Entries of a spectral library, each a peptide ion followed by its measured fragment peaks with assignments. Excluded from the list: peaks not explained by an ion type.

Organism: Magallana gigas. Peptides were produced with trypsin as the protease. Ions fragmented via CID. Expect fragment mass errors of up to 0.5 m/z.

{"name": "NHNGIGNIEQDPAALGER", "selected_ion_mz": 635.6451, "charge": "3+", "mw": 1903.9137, "mz": [1193.65, 1192.56, 1086.69, 1085.58, 957.62, 956.51, 950.56, 949.43, 866.06, 829.51, 828.61, 821.48, 820.52, 773.10, 716.67, 714.51, 713.50, 707.34, 681.12, 616.42, 600.16, 597.00, 545.42, 543.30, 539.45, 478.88, 474.35, 414.85, 411.03, 361.24, 357.43], "RelativeIntensity": [61, 143, 51, 96, 97, 308, 47, 135, 57, 109, 288, 54, 141, 346, 208, 180, 708, 140, 94, 127, 95, 999, 162, 56, 204, 89, 181, 45, 95, 335, 303], "ann": ["b11 isotope", "b11", "y10 isotope", "y10", "y9 isotope", "y9", "b9 isotope", "b9", "b17^2", "y8 isotope", "y8", "b8 isotope", "b8", "b15^2", "b14^2", "y7 isotope", "y7", "b7", "b13^2", "y6", "y11^2", "b11^2", "y5", "y10^2", "b10^2", "y9^2", "y4", "y8^2", "b8^2", "y3", "y7^2"]}
Conf.: confident

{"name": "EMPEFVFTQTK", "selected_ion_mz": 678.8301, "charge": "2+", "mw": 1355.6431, "mz": [1096.55, 881.49, 880.43, 870.80, 862.24, 723.55, 715.21, 669.90, 634.32, 624.38, 616.15, 548.88, 477.30, 261.07], "RelativeIntensity": [254, 23, 69, 189, 99, 133, 333, 127, 30, 520, 134, 999, 104, 29], "ann": ["y9", "b7 isotope", "b7", "y7", "b7-H2O", "y6", "b6-H2O", "precursor-H2O^2", "b5", "y5", "b5-H2O", "y9^2", "y4", "b2"]}
Conf.: confident

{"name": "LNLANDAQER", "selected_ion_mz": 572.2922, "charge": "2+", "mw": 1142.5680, "mz": [917.46, 916.45, 823.46, 804.46, 803.35, 733.40, 732.40, 695.26, 641.35, 624.31, 618.43, 563.62, 526.32, 515.96, 509.32, 503.39, 458.61, 432.31, 412.13, 395.24, 341.18, 304.26, 228.13], "RelativeIntensity": [155, 645, 59, 168, 999, 184, 970, 77, 131, 91, 215, 970, 74, 143, 72, 266, 379, 184, 119, 119, 198, 142, 303], "ann": ["y8 isotope", "y8", "b8-NH3", "y7 isotope", "y7", "y6 isotope", "y6", "b7-NH3", "b6", "b6-NH3", "y5", "precursor-H2O^2", "b5", "y9^2", "b5-NH3", "y4", "y8^2", "y3", "b4", "b4-NH3", "b3", "y2", "b2"]}
Conf.: confident

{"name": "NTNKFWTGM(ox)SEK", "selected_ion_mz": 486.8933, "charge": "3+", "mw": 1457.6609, "mz": [673.00, 668.42, 622.33, 567.37, 475.19, 446.77, 396.31, 334.71], "RelativeIntensity": [71, 220, 358, 210, 999, 95, 54, 104], "ann": ["y11^2", "y6", "y10^2", "y5", "b8^2", "b7^2", "b6^2", "y6^2"]}
Conf.: confident

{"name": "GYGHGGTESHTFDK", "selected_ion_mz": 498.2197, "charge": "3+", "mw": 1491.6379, "mz": [673.89, 637.08, 608.47, 539.77, 510.25, 415.18, 367.79, 221.13, 193.12], "RelativeIntensity": [821, 999, 190, 203, 185, 202, 631, 111, 182], "ann": ["b13^2", "y12^2", "y11^2", "y10^2", "y4", "b4", "y6^2", "b2", "a2"]}
Conf.: confident